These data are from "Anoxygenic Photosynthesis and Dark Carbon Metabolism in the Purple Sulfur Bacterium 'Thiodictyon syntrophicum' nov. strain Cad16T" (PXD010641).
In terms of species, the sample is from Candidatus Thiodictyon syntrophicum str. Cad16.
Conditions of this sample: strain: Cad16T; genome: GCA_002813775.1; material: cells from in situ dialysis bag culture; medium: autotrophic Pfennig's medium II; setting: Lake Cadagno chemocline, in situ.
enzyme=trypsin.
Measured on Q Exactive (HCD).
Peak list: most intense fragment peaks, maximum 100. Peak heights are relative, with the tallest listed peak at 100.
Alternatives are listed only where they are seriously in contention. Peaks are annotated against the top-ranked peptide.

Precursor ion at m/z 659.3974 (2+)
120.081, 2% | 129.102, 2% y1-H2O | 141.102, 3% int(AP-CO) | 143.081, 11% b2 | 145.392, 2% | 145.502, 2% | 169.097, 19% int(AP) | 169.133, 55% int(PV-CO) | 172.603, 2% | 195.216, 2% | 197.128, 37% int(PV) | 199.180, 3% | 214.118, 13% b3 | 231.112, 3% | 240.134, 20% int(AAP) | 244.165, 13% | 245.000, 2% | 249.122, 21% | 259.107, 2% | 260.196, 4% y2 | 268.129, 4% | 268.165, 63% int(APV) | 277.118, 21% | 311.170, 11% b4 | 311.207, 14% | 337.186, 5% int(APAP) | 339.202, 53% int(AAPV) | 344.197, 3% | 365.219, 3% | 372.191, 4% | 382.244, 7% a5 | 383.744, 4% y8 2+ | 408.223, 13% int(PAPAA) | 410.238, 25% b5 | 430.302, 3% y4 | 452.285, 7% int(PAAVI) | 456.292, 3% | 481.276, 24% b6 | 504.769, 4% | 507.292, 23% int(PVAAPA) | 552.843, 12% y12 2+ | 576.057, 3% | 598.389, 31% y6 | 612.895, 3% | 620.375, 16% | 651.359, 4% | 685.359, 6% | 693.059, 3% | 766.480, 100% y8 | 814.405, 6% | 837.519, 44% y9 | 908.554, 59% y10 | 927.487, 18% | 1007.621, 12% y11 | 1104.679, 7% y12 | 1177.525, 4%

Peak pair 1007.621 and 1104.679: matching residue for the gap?
The difference is 97.058, which corresponds to proline (P), residue mass 97.053.

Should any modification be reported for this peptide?
None to report.

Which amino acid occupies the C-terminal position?
The residue is lysine (K).

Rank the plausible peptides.
AAAPVAAPAPAAVIK [very strong]

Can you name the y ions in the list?
y2, y4, y6, y8, y9, y10, y11 and y12.

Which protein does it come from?
Light-harvesting protein (THSYN_31145, A0A2K8UIN0), residues 61 to 75.

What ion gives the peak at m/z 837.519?
m/z 837.519, ion y9, the last 9 residues (APAPAAVIK), charge 1+.